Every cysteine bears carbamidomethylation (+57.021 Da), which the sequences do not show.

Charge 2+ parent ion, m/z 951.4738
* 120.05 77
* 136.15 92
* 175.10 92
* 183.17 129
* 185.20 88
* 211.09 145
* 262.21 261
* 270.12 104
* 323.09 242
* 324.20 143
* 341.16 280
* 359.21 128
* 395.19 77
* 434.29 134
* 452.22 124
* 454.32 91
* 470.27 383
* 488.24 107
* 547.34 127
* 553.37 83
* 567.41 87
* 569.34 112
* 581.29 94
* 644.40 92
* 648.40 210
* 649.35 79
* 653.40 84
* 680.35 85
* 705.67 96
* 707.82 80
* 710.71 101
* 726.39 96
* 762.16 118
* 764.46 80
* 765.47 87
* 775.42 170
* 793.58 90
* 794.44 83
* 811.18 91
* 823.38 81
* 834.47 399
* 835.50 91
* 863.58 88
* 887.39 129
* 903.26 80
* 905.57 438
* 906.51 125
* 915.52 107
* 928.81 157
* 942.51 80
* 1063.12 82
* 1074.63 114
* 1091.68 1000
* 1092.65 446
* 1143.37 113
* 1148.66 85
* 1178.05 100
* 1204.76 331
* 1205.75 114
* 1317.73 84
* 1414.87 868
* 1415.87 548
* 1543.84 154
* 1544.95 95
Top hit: EAGTEPLIWAWTLGDSR (prob. 99%)
Calculated mass: 1900.9319 Da; Error: +0.6 ppm; Neutral mass: 1900.933 Da; Stretches of unproven order: E1-T4, G14-D15
Peak assignments:
* 120.05 77 (?)
* 136.15 92 (?)
* 175.10 92 (y1+)
* 183.17 129 (b2-H2O+)
* 185.20 88 (?)
* 211.09 145 (?)
* 262.21 261 (y2+)
* 270.12 104 (?)
* 323.09 242 (?)
* 324.20 143 (?)
* 341.16 280 (b4-H2O+)
* 359.21 128 (b4+)
* 395.19 77 (?)
* 434.29 134 (y4+)
* 452.22 124 (?)
* 454.32 91 (?)
* 470.27 383 (b5-H2O+)
* 488.24 107 (b5+)
* 547.34 127 (y5+)
* 553.37 83 (?)
* 567.41 87 (b6-H2O+)
* 569.34 112 (?)
* 581.29 94 (?)
* 644.40 92 (?)
* 648.40 210 (y6+)
* 649.35 79 (y6+ M+1)
* 653.40 84 (?)
* 680.35 85 (b7-H2O+)
* 705.67 96 (?)
* 707.82 80 (?)
* 710.71 101 (?)
* 726.39 96 (?)
* 762.16 118 (?)
* 764.46 80 (?)
* 765.47 87 (?)
* 775.42 170 (?)
* 793.58 90 (?)
* 794.44 83 (?)
* 811.18 91 (?)
* 823.38 81 (?)
* 834.47 399 (y7+)
* 835.50 91 (y7+ M+1)
* 863.58 88 (?)
* 887.39 129 (?)
* 903.26 80 (?)
* 905.57 438 (y8+)
* 906.51 125 (y8+ M+1)
* 915.52 107 (?)
* 928.81 157 (?)
* 942.51 80 (prec-H2O++)
* 1063.12 82 (?)
* 1074.63 114 (?)
* 1091.68 1000 (y9+)
* 1092.65 446 (y9+ M+1)
* 1143.37 113 (?)
* 1148.66 85 (?)
* 1178.05 100 (?)
* 1204.76 331 (y10+)
* 1205.75 114 (y10+ M+1)
* 1317.73 84 (y11+)
* 1414.87 868 (y12+)
* 1415.87 548 (y12+ M+1)
* 1543.84 154 (y13+)
* 1544.95 95 (y13+ M+1)

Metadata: This sample is of Toxoplasma gondii origin. Proteins were proteolysed with trypsin. Source instrument: Orbitrap Eclipse. Expect fragment mass errors of up to 0.5 m/z.